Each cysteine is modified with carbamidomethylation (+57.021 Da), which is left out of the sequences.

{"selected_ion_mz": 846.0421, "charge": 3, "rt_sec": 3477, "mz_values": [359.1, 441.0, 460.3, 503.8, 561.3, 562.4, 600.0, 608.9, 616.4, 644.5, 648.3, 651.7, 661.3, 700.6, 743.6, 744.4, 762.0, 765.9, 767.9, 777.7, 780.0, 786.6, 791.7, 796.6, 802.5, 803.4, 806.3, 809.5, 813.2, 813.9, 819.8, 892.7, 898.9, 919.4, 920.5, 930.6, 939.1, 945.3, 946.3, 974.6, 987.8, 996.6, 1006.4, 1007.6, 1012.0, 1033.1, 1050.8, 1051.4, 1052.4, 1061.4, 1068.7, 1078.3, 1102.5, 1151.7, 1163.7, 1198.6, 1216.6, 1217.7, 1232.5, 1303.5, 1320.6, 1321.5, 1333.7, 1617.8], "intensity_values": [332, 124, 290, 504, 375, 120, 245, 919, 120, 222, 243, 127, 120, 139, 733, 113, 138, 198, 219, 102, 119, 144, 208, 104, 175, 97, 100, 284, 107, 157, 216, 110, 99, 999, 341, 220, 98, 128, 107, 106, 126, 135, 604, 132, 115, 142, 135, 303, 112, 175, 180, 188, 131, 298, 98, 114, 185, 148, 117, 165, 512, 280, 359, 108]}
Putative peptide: YAYFNGCSSPTAPLSPM[Oxidation]S[Formyl]PPGYK
Conf.: outside chance
Also possible: YAYFNGCSSPTAPLS[Formyl]PM[Oxidation]SPPGYK - outside chance
Precursor neutral mass: 2535.104 Da
Fragment annotation for the first candidate: 561.3 is y_5 | 608.9 is y_11^2+ | 743.6 is y_14^2+ | 996.6 is y_19^2+ | 1151.7 is y_21^2+ | 806.3 is y_7-17 | 1102.5 is y_10-18 | 945.3 is b_8-18 | 562.4 is y_5 isotope

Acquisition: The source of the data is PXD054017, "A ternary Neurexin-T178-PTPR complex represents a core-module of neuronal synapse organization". The study covers Mus musculus and Rattus norvegicus. Experimental condition: material: brain membrane fraction; treatment: affinity purification with anti-NXPH3; method: Orbitrap Elite, CID top10. The proteins were cleaved with trypsin. The peptide ions were fragmented by CID. Low-resolution MS/MS; allow 0.5 m/z on fragment masses.